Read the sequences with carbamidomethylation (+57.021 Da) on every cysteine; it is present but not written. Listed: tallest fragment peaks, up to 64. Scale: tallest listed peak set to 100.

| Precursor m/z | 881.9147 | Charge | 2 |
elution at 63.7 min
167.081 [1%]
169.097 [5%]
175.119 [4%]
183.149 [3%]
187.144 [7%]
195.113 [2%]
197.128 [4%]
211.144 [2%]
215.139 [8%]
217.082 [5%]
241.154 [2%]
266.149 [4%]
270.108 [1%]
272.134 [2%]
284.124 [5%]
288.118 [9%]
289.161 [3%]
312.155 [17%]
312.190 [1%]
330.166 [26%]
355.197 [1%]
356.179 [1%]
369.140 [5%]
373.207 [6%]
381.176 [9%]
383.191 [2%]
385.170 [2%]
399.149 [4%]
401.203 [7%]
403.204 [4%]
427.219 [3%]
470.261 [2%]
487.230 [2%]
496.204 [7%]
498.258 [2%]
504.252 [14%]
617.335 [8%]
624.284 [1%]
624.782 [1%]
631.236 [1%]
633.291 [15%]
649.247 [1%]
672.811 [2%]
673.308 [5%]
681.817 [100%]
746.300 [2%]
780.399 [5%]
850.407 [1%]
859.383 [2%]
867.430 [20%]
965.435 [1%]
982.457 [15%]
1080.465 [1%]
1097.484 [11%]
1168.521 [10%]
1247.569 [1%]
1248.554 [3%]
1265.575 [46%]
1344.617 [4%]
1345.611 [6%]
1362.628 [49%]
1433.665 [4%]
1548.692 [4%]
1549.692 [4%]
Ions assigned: 169.097 [int AP]; 175.119 [y1]; 187.144 [a2]; 195.113 [int PP]; 197.128 [b2-H2O]; 215.139 [b2]; 217.082 [int TD]; 266.149 [int APP]; 270.108 [int TDA-H2O]; 272.134 [y2-NH3]; 284.124 [int DAP]; 288.118 [int TDA]; 289.161 [y2]; 312.155 [b3-H2O]; 330.166 [b3]; 373.207 [a4]; 381.176 [int DAPP]; 383.191 [b4-H2O]; 385.170 [int TDAP]; 399.149 [int PADD]; 401.203 [b4]; 403.204 [y3]; 470.261 [a5]; 487.230 [y4-NH3]; 496.204 [int PPADD]; 498.258 [b5]; 504.252 [y4]; 617.335 [y5]; 624.284 [y11-H2O^2]; 624.782 [y11-NH3^2]; 633.291 [y11^2]; 649.247 [int PADDSY]; 672.811 [y12-H2O^2]; 673.308 [y12-NH3^2]; 681.817 [y12^2]; 780.399 [y6]; 850.407 [y7-NH3]; 867.430 [y7]; 982.457 [y8]; 1080.465 [y9-NH3]; 1097.484 [y9]; 1168.521 [y10]; 1247.569 [y11-H2O]; 1248.554 [y11-NH3]; 1265.575 [y11]; 1344.617 [y12-H2O]; 1345.611 [y12-NH3]; 1362.628 [y12]; 1433.665 [y13]; 1548.692 [y14]; 1549.692 [y14 13C]
Best hit: ITDAPPADDSYITNNR
Confidence: 0.99
Modifications: none; Elemental formula: C74H115N21O29; Calculated mass: 1761.8170 Da; Bond coverage: 14 of 15; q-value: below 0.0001; Source protein: Uncharacterized protein (SPO3431, Q5LMY1); Residues: 31-46; Observed mass: 1761.815 Da; Order taken from the database: I1-T2

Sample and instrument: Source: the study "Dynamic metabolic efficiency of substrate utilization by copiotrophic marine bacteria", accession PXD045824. The study covers Alteromonas macleodii and Ruegeria pomeroyi DSS-3. Experimental condition: strain: DSS-3; material: cells; medium: glucose + acetate. The digestion used trypsin. The mass spectrometer was Orbitrap Fusion.